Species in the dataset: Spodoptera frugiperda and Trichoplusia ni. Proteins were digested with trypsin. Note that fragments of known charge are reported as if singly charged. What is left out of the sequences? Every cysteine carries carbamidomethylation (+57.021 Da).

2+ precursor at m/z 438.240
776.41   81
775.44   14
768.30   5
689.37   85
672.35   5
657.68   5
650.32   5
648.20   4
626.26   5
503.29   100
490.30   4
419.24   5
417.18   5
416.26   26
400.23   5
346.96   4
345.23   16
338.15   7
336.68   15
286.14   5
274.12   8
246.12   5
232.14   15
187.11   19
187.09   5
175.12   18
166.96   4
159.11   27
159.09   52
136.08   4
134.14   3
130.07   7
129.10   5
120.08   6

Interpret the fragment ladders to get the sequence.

The neutral mass calculated from the precursor m/z 438.240 and charge 2+ is 874.465 Da.

y-ion series, C-terminus onward, starting at 19.018 (water plus a proton):
y1 175.12: +156.10 = R
y2 232.14: +57.02 = G
y3 345.23: +113.09 = L/I
y4 416.26: +71.03 = A
y5 503.29: +87.03 = S
y6 689.37: +186.08 = W
y7 776.41: +87.04 = S
Last y ion to whole peptide (MH+): 99.06 = V

We match the spectrum to VSWSALGR, calculated mass 874.466 Da. The steps do not tell L from I, so the letters chosen there are not shown by the ladders.

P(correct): 0.99
Assigned peaks: 159.09 (W immonium) | 159.11 (a2) | 175.12 (y1) | 187.11 (b2) | 232.14 (y2) | 246.12 (int SW-CO) | 274.12 (int SW) | 336.68 (y6-NH3(2+)) | 345.23 (y3) | 416.26 (y4) | 503.29 (y5) | 672.35 (y6-NH3) | 689.37 (y6) | 776.41 (y7)